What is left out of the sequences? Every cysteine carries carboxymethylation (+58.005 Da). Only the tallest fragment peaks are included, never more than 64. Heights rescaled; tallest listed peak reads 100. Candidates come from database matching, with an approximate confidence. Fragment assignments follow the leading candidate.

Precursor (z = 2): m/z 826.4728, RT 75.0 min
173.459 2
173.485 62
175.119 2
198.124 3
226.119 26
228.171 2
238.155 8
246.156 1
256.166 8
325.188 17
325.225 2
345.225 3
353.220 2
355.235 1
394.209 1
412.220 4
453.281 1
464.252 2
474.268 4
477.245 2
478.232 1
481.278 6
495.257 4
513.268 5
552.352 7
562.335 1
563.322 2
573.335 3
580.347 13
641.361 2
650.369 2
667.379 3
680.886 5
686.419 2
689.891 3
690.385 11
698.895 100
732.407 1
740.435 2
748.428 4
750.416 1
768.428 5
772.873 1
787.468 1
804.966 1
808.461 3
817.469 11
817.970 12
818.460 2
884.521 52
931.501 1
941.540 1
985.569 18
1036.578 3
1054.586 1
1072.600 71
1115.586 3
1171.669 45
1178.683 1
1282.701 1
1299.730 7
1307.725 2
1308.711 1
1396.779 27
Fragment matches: 175.119 y1, 246.156 y2, 345.225 y3, 474.268 y4, 573.335 y5, 686.419 y6, 787.468 y7, 884.521 y8, 985.569 y9, 1072.600 y10, 1171.669 y11, 1299.730 y12, 650.369 y12 2+, 1396.779 y13, 698.895 y13 2+, 748.428 y14 2+, 256.166 b2, 353.220 b3, 481.278 b4, 580.347 b5, 667.379 b6, 768.428 b7, 1178.683 b11, 1307.725 b12, 1054.586 y10-H2O, 1282.701 y12-NH3, 641.361 y12-H2O 2+, 689.891 y13-H2O 2+, 690.385 y13-NH3 2+, 238.155 b2-H2O, 464.252 b4-NH3, 562.335 b5-H2O, 563.322 b5-NH3, 750.416 b7-H2O, 228.171 a2, 325.225 a3, 453.281 a4, 552.352 a5, 740.435 a7, 817.469 parent-H2O 2+, 198.124 internal PQ-CO, 226.119 internal PQ, 325.188 internal VPQ, 412.220 internal PQVS, 513.268 internal PQVST, 817.970 parent-H2O 2+ isotope
Leading candidate: [Formyl]-KVPQVSTPTLVEVAR, probability 55% or K[Formyl]VPQVSTPTLVEVAR, probability 30%
Neutral mass: 1650.931 Da

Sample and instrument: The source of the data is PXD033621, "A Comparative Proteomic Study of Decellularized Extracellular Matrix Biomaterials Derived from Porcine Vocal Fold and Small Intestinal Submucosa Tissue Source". Sample source (organism): Sus scrofa. Sample conditions: material: vocal fold; treatment: native (not decellularized). Digested with trypsin. The mass spectrometer used for acquisition was Orbitrap Fusion.